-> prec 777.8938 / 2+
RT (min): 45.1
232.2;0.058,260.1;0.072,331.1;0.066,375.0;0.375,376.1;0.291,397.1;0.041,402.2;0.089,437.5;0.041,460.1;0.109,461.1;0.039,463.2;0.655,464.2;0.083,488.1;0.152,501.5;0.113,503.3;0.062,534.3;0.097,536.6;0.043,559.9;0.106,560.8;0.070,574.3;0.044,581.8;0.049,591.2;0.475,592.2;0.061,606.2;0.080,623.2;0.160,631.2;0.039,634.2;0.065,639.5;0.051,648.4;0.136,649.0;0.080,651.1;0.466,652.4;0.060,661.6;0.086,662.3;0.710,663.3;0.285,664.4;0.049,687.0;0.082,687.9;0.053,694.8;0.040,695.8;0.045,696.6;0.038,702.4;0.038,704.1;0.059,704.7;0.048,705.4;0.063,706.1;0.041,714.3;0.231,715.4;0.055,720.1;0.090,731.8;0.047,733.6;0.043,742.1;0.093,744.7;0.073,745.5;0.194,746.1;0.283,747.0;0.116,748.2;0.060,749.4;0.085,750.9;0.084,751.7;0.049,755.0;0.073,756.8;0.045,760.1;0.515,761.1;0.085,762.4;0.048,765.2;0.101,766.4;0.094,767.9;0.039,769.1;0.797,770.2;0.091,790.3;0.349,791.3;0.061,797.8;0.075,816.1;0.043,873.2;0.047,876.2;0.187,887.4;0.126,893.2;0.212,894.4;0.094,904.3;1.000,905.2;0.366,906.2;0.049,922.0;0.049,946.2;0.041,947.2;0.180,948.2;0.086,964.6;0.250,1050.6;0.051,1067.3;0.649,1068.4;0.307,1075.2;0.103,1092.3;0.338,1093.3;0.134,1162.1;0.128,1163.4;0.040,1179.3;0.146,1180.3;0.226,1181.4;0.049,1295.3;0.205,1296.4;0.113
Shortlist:
1) C[Carbamidomethyl]VDLYNQAQSK[TMT6plex] [firm, 99%]
Explained intensity: 62% | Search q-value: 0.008 | Precursor neutral mass: 1553.773 Da
Labelled peaks: b3+ (375.0) | y1+ (376.1) | a4+ (460.1) | y2+ (463.2) | y2+ isotope (464.2) | b4+ (488.1) | y7++ (534.3) | y3+ (591.2) | y3+ isotope (592.2) | y9++ (648.4) | b5+ (651.1) | y4+ (662.3) | y4+ isotope (663.3) | b6+ (765.2) | prec-H2O++ (769.1) | y5+ (790.3) | y5+ isotope (791.3) | b7-NH3+ (876.2) | b7+ (893.2) | y6+ (904.3) | y6+ isotope (905.2) | b8-H2O+ (946.2) | b8-NH3+ (947.2) | b8-NH3+ isotope (948.2) | y7+ (1067.3) | y7+ isotope (1068.4) | b9-NH3+ (1075.2) | b9+ (1092.3) | b9+ isotope (1093.3) | y8-NH3+ (1163.4) | b10+ (1179.3) | y8+ (1180.3) | y8+ isotope (1181.4)

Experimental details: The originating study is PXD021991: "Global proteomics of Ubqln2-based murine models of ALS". Species in the dataset: Homo sapiens and Mus musculus. Sample details: material: hippocampus; tmt channels: Ubqln2 knockout and wild type littermates mixed; method: TMT10-plex SPS-MS3, Orbitrap Fusion; fraction: 10. Cleavage enzyme: trypsin. The peptide ions were fragmented by CID. Fragment masses are of low resolution, good to about 0.5 m/z.